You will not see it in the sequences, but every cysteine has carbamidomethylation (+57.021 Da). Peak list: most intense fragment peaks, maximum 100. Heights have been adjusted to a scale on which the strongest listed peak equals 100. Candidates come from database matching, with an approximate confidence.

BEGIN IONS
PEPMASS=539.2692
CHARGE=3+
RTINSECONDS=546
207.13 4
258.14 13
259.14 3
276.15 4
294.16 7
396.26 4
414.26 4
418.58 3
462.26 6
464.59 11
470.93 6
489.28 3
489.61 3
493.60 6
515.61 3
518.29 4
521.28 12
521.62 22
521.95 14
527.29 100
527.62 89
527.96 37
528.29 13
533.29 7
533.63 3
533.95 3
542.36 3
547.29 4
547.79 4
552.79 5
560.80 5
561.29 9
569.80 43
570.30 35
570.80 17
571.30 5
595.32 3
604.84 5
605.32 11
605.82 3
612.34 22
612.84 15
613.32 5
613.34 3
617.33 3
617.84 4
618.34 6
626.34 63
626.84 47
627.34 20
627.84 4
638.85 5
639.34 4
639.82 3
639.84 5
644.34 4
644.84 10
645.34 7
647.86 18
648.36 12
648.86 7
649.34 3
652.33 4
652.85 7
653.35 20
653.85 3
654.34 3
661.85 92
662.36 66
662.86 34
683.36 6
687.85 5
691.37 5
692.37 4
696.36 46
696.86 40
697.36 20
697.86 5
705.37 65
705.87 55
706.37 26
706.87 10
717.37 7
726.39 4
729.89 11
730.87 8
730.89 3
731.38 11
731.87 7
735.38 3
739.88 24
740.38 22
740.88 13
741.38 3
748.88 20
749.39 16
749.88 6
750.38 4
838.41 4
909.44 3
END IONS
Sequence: DGKIKHEDTNLASST
Posterior probability: 0.75
Runners-up: DGKLKHEDTNLASST, probability 0.25
Leucine and isoleucine cannot be told apart here.
Precursor neutral mass: 1614.786 Da
Explained peaks under the best match:
207.13,y2
294.16,y3
414.26,b4
542.36,b5
569.80,b10++
626.34,b11++
661.85,b12++
705.37,b13++
748.88,b14++
696.36,b13-H2O++
739.88,b14-H2O++

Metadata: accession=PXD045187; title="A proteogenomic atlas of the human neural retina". The sample is from Homo sapiens. Sample details: material: neural retina; clinical group: healthy (no visual impairment). Enzymatic digestion was performed using chymotrypsin. Instrument for these spectra: timsTOF Pro 2. Fragment m/z values are accurate only to about 0.5.